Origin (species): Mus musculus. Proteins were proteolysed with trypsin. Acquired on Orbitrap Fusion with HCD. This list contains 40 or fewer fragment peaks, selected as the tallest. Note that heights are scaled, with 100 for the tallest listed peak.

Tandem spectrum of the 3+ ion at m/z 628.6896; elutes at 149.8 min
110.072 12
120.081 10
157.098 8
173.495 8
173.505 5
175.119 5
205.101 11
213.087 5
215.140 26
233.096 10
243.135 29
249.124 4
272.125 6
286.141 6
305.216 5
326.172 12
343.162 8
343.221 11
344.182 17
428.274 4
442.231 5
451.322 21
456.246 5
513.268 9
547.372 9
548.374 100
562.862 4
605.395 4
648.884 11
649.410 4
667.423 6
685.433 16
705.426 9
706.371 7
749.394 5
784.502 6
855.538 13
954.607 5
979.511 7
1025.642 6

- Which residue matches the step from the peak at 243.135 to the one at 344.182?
  Here the gap is 101.047, a match for threonine (T) with its residue mass of 101.048.

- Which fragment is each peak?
  110.072 (imm H), 205.101 (internal TM-28), 215.140 (a2), 233.096 (internal TM), 243.135 (b2), 272.125 (internal GDV), 286.141 (internal LGD), 305.216 (intact tag), 326.172 (b3-18), 343.162 (internal GDVA), 343.221 (y3^2), 344.182 (b3), 428.274 (y5^2), 451.322 (y1), 548.374 (y2), 562.862 (y8^2), 648.884 (y10^2), 667.423 (y3-18), 685.433 (y3), 705.426 (y11^2), 784.502 (y4), 855.538 (y5), 954.607 (y6), 1025.642 (y7)

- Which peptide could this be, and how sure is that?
  IETMLGDVAVAVHPK[TMTpro] (99%)

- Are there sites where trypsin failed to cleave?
  Count: 0.